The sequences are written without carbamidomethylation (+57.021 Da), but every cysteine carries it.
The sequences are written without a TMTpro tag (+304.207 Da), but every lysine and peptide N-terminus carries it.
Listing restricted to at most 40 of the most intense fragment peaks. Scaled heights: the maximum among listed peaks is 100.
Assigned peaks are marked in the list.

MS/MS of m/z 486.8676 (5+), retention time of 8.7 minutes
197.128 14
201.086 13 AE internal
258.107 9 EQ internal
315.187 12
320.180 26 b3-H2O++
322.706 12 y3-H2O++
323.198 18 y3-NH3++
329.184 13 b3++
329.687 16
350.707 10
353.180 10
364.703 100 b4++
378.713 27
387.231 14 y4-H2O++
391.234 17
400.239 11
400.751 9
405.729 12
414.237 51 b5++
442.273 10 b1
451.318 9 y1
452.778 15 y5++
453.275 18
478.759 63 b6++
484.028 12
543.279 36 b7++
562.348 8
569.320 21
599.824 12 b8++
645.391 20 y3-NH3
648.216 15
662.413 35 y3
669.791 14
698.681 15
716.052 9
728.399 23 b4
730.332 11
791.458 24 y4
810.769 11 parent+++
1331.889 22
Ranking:
#1 HSQAVEELAEQLEQT(-18.01)K (probable)
Modified residues: dehydration on T15 | Share of listed intensity explained: 65% | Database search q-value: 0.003 | Protein's organism: Homo sapiens | Observed mass: 2429.302 Da

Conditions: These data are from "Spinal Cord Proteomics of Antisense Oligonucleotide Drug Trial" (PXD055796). The sample was taken from Homo sapiens. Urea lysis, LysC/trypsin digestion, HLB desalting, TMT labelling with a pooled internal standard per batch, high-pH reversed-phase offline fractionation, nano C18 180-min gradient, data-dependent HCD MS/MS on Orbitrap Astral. Sample details: run type: fraction series; material: spinal cord tissue; extract: high-pH reversed-phase peptide fraction; fraction: 60. For digestion, trypsin was used. Spectra were acquired by HCD fragmentation; the instrument was Orbitrap Astral.